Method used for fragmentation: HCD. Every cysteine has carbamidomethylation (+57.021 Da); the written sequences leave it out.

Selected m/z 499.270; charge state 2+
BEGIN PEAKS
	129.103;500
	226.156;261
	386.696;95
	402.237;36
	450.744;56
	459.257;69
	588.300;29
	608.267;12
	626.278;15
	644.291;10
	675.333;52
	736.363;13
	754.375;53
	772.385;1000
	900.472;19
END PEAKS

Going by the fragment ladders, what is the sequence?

For the precursor at m/z 499.270 in charge state 2+, the neutral mass is 996.525 Da.

y ions in order from the C-terminus, measured from water plus a proton (19.018):
y ion 402.237: +383.219 = an unassigned stretch
y ion 459.257: +57.020 = G
y ion 588.300: +129.043 = E
y ion 675.333: +87.033 = S
y ion 772.385: +97.052 = P
y ion 900.472: +128.087 = K
From the final y ion to the whole peptide (MH+): 97.06 = P

So far the sequence reads PKPSEG[383.219 Da], with masses in place of the unread parts.

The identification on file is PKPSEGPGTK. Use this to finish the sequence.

The gap of 383.219 is PGTK, calculated 383.217.
The peptide's calculated mass is 996.524 Da.

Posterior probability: 99%
Peak identities: 772.385 [y8], 129.103 [y1-H2O], 226.156 [b2], 386.696 [y8++], 459.257 [y5], 450.744 [y9++], 754.375 [y8-H2O], 675.333 [y7], 402.237 [y4], 588.300 [y6], 900.472 [y9]